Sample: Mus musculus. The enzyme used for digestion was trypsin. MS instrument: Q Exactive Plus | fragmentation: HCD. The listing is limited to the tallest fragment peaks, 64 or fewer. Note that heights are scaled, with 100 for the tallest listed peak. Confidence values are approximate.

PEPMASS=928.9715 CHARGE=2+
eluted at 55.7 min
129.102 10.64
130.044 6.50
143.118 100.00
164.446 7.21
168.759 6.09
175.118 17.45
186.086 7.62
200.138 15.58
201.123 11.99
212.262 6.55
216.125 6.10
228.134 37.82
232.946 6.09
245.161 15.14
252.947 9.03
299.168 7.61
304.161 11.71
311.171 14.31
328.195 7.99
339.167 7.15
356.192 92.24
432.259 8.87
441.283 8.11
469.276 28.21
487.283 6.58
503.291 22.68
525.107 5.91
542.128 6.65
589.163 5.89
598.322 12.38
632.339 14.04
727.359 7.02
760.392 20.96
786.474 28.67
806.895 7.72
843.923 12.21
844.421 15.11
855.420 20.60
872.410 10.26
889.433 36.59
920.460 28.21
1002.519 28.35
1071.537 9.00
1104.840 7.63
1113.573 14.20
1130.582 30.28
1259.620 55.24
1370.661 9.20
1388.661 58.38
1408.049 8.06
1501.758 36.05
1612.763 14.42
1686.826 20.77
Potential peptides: {"QVQEEIQELQQISER": "70%", "QVQEEIQLEQQISER": "20%", "QVQEIEQELQQISER": "10%"}
The order of two neighbouring residues is in doubt.
Measured neutral mass: 1855.928 Da
What each peak is under the best match: y1+ +R (175.12), y2+ +E (304.16), y5+ +QIS (632.34), y6+ +Q (760.39), y8+ +EL (1002.52), y9+ +Q (1130.58), y12+ +EEI (1501.76), b2+ +QV (228.13), b3+ +Q (356.19), b6+ +EEI (727.36), b7+ +Q (855.42), y13-NH3+ (1612.76), y13-NH3++ (806.90), b3-NH3+ (339.17), a2+ (200.14), a3+ (328.20), p-NH3++ (920.46), internal-IS (201.12)